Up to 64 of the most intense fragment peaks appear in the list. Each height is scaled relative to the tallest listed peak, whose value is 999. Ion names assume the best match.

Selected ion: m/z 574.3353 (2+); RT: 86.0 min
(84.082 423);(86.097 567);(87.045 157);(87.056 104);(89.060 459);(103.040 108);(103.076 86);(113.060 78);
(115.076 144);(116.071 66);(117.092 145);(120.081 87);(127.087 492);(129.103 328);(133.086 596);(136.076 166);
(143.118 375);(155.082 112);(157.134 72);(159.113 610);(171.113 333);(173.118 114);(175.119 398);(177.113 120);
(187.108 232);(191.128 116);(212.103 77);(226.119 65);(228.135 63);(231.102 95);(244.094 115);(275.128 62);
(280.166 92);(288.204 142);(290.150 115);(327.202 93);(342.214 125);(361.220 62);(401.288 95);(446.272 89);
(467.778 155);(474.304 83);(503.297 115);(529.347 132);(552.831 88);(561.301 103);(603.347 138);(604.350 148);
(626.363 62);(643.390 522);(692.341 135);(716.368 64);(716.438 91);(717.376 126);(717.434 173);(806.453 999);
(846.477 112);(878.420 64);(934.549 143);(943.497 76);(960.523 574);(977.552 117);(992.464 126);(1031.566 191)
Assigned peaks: 175.119 -> y1, 288.204 -> y2, 401.288 -> y3, 529.347 -> y4, 643.390 -> y5, 806.453 -> y6, 934.549 -> y7, 467.778 -> y7^2, 503.297 -> y8^2, 342.214 -> b3, 626.363 -> y5-17, 84.082 -> imm(K-17), 86.097 -> imm(L/I), 87.056 -> imm(N), 136.076 -> imm(Y)
Top candidate: [Carbamyl]-VAKYNQLLR, leaning; alternatively VAK[Carbamyl]YNQLLR, doubtful
Localization is not certain.

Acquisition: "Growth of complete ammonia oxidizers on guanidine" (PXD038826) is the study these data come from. The specimen is from Candidatus Nitrospira inopinata. The protein sample was treated with trypsin for digestion. MS/MS on Q Exactive HF, fragmentation by HCD.